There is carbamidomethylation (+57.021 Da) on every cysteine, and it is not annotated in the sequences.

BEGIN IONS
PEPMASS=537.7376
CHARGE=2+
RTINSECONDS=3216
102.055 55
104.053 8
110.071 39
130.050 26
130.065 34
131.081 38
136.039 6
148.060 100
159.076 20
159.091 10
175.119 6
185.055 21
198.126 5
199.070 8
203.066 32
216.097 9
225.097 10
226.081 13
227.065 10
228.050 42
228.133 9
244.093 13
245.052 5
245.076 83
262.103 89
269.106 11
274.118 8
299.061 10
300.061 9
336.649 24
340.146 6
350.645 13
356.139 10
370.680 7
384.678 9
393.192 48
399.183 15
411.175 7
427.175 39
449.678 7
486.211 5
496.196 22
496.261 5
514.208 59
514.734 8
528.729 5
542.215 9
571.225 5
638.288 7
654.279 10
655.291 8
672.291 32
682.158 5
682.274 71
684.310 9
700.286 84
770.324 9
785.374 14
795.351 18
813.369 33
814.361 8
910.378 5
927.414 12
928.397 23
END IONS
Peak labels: y(1) +E (148.060); y(2) +N (262.103); b(2) +SA (159.076); b(4) +MH (427.175); b(5) +S (514.208); b(6) +W (700.286); b(6)^2 (350.645); b(7) +I (813.369); b(8) +N (927.414); y(1)-18 (130.050); y(2)-18 (244.093); y(2)-17 (245.076); b(5)-18 (496.196); b(6)-18 (682.274); b(8)-17 (910.378); a(2) (131.081); a(4) (399.183); a(5) (486.211); a(6) (672.291); a(7) (785.374); p-18^2 (528.729); HS internal (225.097); IN internal (228.133); MH internal (269.106); SW internal (274.118); MHS internal (356.139); HSW internal (411.175); MHSW internal (542.215); imm(E) (102.055); imm(M) (104.053); imm(H) (110.071); imm(W) (159.091)
Candidate: SAMHSWINE (prob. 99%)
Modifications: none
Theoretical neutral mass: 1073.4600 Da
Matched intensity: 69%
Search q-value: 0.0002
Species: Marchantia polymorpha
Stretches of unproven order: S1-A2, M3-H4

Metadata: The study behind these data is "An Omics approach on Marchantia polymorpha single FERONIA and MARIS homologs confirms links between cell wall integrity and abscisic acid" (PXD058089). The sample analysed here came from Marchantia polymorpha. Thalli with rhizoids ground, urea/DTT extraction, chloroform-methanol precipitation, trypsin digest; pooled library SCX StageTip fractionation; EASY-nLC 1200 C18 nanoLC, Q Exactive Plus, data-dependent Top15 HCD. Enzymatic digestion was performed using trypsin. These are HCD spectra acquired on Q Exactive Plus.